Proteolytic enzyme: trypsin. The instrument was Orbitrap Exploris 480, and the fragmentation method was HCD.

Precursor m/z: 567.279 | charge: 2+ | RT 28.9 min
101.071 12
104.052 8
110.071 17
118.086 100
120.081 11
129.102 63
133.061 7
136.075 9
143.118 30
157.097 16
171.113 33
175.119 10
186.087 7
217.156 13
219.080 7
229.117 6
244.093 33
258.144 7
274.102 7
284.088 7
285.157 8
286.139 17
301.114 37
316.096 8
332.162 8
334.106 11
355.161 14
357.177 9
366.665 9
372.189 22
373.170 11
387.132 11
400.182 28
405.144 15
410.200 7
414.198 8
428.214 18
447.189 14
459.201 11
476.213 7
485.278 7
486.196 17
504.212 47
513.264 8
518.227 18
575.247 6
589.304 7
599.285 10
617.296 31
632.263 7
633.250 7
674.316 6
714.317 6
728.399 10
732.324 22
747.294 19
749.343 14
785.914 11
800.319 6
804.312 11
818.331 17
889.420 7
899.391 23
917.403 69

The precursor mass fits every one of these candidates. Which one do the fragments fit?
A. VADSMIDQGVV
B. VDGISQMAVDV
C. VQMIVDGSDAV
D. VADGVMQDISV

A
Matched b and y ions stand at 9 for A, 2 for B, 1 for C and 3 for D.

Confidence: 99%
Assignments: {"imm. Q": 101.071, "imm. M": 104.052, "y1+": 118.086, "int(GV-CO)": 129.102, "a2+": 143.118, "int(GV)": 157.097, "b2+": 171.113, "int(QG)": 186.087, "y2+": 217.156, "int(SM)": 219.080, "int(ID)": 229.117, "int(DQ)": 244.093, "a3+": 258.144, "int(ADS)": 274.102, "int(QGV)": 285.157, "b3+": 286.139, "int(DQG)": 301.114, "int(DSM-H2O)": 316.096, "int(SMI)": 332.162, "int(DSM)": 334.106, "b4-H2O+": 355.161, "int(IDQ)": 357.177, "b4+": 373.170, "int(DQGV)": 400.182, "int(ADSM)": 405.144, "int(IDQG)": 414.198, "int(DSMI)": 447.189, "b5-H2O+": 486.196, "b5+": 504.212, "a6+": 589.304, "b6-H2O+": 599.285, "b6+": 617.296, "b7-H2O+": 714.317, "b7+": 732.324, "b9-H2O+": 899.391, "b9+": 917.403}